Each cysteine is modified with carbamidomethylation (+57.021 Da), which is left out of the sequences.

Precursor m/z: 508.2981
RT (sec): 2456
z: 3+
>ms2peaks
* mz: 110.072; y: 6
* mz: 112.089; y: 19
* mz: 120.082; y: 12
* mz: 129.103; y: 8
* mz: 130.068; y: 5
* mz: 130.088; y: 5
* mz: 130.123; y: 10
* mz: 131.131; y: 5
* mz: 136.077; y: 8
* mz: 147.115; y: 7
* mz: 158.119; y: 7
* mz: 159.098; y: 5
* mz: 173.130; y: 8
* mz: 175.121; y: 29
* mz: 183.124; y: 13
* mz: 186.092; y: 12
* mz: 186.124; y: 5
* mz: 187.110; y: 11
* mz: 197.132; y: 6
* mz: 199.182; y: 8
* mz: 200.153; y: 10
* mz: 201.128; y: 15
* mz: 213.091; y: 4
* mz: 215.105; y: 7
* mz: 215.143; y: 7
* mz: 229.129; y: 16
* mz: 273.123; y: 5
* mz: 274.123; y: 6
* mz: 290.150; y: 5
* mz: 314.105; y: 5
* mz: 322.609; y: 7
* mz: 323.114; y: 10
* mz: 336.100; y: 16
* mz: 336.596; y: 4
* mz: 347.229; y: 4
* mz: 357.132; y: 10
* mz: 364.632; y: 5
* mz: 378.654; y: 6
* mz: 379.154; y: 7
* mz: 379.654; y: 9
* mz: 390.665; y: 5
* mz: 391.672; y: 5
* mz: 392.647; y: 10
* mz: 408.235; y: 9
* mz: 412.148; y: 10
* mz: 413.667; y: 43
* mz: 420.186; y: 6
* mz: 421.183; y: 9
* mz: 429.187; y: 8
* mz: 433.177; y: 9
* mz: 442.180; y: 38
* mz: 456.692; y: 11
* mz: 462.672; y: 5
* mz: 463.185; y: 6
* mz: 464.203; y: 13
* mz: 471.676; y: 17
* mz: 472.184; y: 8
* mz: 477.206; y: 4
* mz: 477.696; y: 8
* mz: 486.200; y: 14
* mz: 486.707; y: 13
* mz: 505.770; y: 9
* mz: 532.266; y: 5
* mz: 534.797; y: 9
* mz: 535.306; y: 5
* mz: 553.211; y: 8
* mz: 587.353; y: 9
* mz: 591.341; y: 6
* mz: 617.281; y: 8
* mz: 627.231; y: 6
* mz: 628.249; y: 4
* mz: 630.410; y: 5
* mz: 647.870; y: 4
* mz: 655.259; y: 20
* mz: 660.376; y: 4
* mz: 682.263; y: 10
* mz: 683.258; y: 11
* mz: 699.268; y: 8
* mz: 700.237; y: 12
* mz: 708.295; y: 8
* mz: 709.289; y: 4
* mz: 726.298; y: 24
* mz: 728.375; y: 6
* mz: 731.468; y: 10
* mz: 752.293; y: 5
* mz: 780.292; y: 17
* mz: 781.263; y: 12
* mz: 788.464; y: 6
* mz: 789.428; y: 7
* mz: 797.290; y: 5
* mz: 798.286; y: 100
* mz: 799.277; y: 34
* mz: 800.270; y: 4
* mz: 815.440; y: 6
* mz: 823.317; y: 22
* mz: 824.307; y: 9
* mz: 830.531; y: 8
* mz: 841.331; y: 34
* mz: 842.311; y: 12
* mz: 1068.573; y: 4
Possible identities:
1) EVLIGSSHILTPTR - tentative, 40%
Fragment matches: 175.12 [y(1)], 112.09 [immonium R-NH3], 187.11 [y(3)^2], 534.80 [y(10)^2], 587.35 [y(5)], 591.34 [y(11)^2], 110.07 [immonium H], 1068.57 [y(10)], 647.87 [y(12)^2]

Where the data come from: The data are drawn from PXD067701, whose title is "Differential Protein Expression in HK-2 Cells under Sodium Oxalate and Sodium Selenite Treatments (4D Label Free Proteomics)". Organism(s): Homo sapiens. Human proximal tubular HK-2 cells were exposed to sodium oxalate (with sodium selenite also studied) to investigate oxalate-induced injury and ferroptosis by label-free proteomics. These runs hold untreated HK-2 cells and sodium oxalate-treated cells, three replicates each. The sample: strain: HK-2; material: cells; treatment: sodium oxalate. Proteins were cut into peptides with trypsin. Acquired on Q Exactive with HCD.